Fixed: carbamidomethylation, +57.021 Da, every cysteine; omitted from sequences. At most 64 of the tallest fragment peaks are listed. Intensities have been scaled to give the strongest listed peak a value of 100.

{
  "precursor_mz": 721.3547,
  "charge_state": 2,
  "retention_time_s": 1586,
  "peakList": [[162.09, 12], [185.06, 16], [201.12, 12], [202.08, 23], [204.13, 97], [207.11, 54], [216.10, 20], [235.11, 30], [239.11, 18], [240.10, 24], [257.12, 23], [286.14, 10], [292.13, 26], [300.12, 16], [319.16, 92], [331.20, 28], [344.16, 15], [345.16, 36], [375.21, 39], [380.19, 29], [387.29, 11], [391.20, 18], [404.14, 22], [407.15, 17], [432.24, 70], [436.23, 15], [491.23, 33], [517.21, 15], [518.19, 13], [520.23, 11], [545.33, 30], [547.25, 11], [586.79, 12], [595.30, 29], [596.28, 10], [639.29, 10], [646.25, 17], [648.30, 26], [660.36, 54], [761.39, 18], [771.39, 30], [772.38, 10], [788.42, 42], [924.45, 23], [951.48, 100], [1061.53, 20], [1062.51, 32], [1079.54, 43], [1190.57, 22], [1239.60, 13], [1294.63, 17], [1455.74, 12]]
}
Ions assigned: 951.48 y8, 204.13 y2, 319.16 y3, 432.24 y4, 207.11 a2, 660.36 y6, 1079.54 y9, 788.42 y7, 345.16 b3-H2O, 491.23 b4, 1062.51 y9-NH3, 771.39 y7-NH3, 235.11 b2, 545.33 y5, 595.30 y10-H2O^2+, 292.13 int(QY), 257.12 int(QQ), 1190.57 y10-NH3, 1061.53 y9-H2O, 216.10 int(SQ), 407.15 int(YQD), 1294.63 y11, 344.16 int(SQQ), 286.14 int(IDG)
Plausible peptides:
  FSQQYQDIIDGK [0.99]
Monoisotopic mass: 1440.6885 Da
Order not fixed by the main ion series: G11-K12
Probable second peptide in the scan: SNSDIYITGDPMK (2+), giving 202.08 b2, 375.21 y3, 404.14 b4, 547.25 y5, 648.30 y6, 924.45 y8, 1239.60 y11

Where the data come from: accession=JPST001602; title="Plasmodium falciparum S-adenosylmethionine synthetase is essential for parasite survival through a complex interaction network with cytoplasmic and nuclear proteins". Experimental condition: organism: Plasmodium falciparum; strain: NF54; extract: streptavidin pull-down of biotinylated proteins; method: nanoLC-MS/MS Orbitrap Exploris 480 DDA positive mode. The peptides result from digestion with trypsin. The fragments were produced by HCD.